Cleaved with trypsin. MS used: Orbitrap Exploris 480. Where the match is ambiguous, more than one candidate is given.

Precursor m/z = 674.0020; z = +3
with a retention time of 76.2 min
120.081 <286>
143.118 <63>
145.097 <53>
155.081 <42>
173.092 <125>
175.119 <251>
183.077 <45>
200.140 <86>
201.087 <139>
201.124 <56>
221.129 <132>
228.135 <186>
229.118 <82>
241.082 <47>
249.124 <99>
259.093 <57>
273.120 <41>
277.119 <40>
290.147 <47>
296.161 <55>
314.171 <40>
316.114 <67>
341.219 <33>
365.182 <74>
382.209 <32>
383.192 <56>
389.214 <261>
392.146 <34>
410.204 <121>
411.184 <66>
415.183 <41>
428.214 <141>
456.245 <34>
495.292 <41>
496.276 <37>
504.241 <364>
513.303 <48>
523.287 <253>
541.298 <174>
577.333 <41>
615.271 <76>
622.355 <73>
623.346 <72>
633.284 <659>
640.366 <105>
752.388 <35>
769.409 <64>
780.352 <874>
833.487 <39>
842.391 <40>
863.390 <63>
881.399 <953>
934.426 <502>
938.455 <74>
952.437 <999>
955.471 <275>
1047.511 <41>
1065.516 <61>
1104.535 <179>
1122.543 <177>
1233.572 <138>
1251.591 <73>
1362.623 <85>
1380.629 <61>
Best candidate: EALNIVEEGIATFEDVDR (near certain)
Modified residues: none
Molecular formula: C87H138N22O33
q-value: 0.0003
Precursor neutral mass: 2018.984 Da
Assignments: y1+ at 175.119, y2+ at 290.147, y3+ at 389.214, y4+ at 504.241, y5+ at 633.284, y6+ at 780.352, y7+ at 881.399, y8+ at 952.437, y9+ at 1065.516, y10+ at 1122.543, y11+ at 1251.591, y12+ at 1380.629, b2+ at 201.087, b3+ at 314.171, b4+ at 428.214, b5+ at 541.298, b6+ at 640.366, b7+ at 769.409, b9+ at 955.471, y2-NH3+ at 273.120, y5-H2O+ at 615.271, y7-H2O+ at 863.390, y8-H2O+ at 934.426, y9-H2O+ at 1047.511, y10-H2O+ at 1104.535, y11-H2O+ at 1233.572, y12-H2O+ at 1362.623, b2-H2O+ at 183.077, b3-H2O+ at 296.161, b4-H2O+ at 410.204, b4-NH3+ at 411.184, b5-H2O+ at 523.287, b6-H2O+ at 622.355, b6-NH3+ at 623.346, b7-NH3+ at 752.388, b9-NH3+ at 938.455, a2+ at 173.092, a5+ at 513.303, int LN-CO at 200.140, int VE-CO at 201.124, int TF-CO at 221.129, int LN at 228.135, int VE at 229.118, int EE-H2O at 241.082, int TF at 249.124, int EE at 259.093, int FE at 277.119, int EEG at 316.114, int LNI at 341.219, int FED at 392.146, int VEEG at 415.183, int NIVE at 456.245, imm. F at 120.081